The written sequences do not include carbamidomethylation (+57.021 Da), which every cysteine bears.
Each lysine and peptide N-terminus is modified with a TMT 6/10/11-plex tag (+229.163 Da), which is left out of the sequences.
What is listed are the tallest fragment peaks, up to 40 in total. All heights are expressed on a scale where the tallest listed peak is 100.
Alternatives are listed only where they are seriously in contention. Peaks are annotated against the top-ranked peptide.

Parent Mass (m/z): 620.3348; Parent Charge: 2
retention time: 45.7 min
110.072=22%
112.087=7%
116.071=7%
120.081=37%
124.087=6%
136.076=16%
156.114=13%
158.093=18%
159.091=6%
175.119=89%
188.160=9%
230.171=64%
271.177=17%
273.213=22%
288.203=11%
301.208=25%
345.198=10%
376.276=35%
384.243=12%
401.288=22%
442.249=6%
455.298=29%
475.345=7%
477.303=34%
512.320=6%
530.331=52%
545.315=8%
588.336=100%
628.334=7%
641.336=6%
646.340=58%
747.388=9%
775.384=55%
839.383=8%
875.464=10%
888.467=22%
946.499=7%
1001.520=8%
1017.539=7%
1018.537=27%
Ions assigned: y1 +R (175.119); y2 +L (288.203); y3 +I (401.288); y4 +E (530.331); b1 +A (301.208); b5 (839.383); y1-NH3 (158.093); y2-NH3 (271.177); y4-H2O (512.320); y5-NH3 (628.334); y7-CH4SO (875.464); b2-CH4SO (384.243); b4-CH4SO (646.340); b5-CH4SO (775.384); b6-CH4SO (888.467); a1 (273.213); precursor-CH4SO^2 (588.336); immonium R-NH3 (112.087); immonium F (120.081); cleaved tag (230.171)
Rank 1: AM[Oxidation]FDEILR (very strong, 99%)
Chemical formula: C52[13C]4H91N12[15N]O16S | Calculated monoisotopic mass: 1238.6532 Da | Precursor mass error: +1.5 ppm | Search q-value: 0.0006 | Residues whose order the peaks leave open: M2-D4

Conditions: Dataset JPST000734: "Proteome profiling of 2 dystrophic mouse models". Taxonomy: Mus musculus. Recorded for this sample: strain: C57BL/6 background; material: tibialis anterior muscle; health: mixed: healthy and Duchenne muscular dystrophy models; multiplexed genotypes: wild type, mdx, mdx52 (3 mice each); fraction: IEF fraction 37. The digest was prepared with trypsin. Acquisition: HCD on Q Exactive.